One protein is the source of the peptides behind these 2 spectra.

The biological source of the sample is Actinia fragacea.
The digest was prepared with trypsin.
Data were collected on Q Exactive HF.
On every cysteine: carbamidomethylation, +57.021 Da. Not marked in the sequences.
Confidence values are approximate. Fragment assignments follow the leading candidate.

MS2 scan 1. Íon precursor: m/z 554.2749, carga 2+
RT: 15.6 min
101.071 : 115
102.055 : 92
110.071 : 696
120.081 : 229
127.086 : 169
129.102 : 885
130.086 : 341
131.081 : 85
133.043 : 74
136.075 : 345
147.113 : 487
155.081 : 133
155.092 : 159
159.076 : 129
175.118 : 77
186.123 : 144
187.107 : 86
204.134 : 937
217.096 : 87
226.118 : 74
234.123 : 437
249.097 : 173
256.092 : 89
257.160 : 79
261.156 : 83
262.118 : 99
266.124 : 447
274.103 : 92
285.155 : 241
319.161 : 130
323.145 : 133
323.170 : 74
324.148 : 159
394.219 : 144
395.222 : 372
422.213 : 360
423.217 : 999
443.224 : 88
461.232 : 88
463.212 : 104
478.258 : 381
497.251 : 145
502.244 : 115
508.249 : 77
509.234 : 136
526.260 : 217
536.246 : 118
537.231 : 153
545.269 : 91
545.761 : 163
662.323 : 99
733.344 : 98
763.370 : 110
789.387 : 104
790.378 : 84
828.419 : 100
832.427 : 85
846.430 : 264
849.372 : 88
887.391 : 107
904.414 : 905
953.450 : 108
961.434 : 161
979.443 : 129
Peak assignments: 102.06 is immonium E | 120.08 is immonium F | 129.10 is y1-H2O+ | 130.09 is y1-NH3+ | 147.11 is y1+ | 186.12 is y2-H2O+ | 187.11 is y2-NH3+ | 204.13 is y2+ | 234.12 is a2+ | 262.12 is b2+ | 319.16 is y3+ | 497.25 is y8++ | 545.27 is precursor-H2O++ | 545.76 is precursor-NH3++ | 733.34 is y6+ | 789.39 is b6+ | 828.42 is y7-H2O+ | 846.43 is y7+ | 887.39 is b7-NH3+ | 904.41 is b7+ | 961.43 is b8+
ID: NFLREEDGK
Chance of being right: 0.99
Not ruled out: nothing close

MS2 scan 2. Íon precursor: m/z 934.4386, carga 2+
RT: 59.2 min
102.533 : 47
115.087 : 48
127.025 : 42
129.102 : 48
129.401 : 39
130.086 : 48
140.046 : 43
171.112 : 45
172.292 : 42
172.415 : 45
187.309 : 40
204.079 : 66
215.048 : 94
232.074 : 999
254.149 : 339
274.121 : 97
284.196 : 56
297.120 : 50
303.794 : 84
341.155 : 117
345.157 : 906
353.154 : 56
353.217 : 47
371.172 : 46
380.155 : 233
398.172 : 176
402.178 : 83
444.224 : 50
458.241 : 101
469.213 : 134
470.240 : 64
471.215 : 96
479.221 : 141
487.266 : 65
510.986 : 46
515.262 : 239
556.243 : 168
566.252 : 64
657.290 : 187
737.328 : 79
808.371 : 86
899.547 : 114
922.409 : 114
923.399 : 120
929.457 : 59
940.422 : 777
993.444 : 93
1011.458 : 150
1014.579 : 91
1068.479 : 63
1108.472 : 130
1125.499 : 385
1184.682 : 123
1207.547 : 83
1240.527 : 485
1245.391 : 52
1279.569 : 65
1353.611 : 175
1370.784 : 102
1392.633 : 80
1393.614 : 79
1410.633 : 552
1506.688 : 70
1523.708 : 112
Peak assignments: 171.11 is int. IG | 204.08 is a2+ | 232.07 is b2+ | 274.12 is int. CI | 284.20 is int. IIG | 341.16 is y3+ | 345.16 is b3+ | 353.15 is int. SAGH | 398.17 is y4+ | 444.22 is int. CIIG | 458.24 is b4+ | 469.21 is y5+ | 487.27 is a5+ | 515.26 is b5+ | 556.24 is y6+ | 657.29 is y7+ | 922.41 is y9-H2O+ | 923.40 is y9-NH3+ | 940.42 is y9+ | 993.44 is y10-H2O+ | 1011.46 is y10+ | 1068.48 is y11+ | 1108.47 is y12-NH3+ | 1125.50 is y12+ | 1240.53 is y13+ | 1353.61 is y14+ | 1392.63 is y15-H2O+ | 1393.61 is y15-NH3+ | 1410.63 is y15+ | 1506.69 is y16-NH3+ | 1523.71 is y16+
ID: ACIIGLDGGAPWTSAGHAN
Chance of being right: 0.99
Not ruled out: nothing close

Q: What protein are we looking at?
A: Profilin (LOC116295971, A0A6P8HWP0, Actinia tenebrosa).

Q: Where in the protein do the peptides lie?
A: ACIIGLDGGAPWTSAGHAN (26-44), NFLREEDGK (81-89).

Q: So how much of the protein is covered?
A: The sequence coverage is 28 of 140 residues, equal to 20%.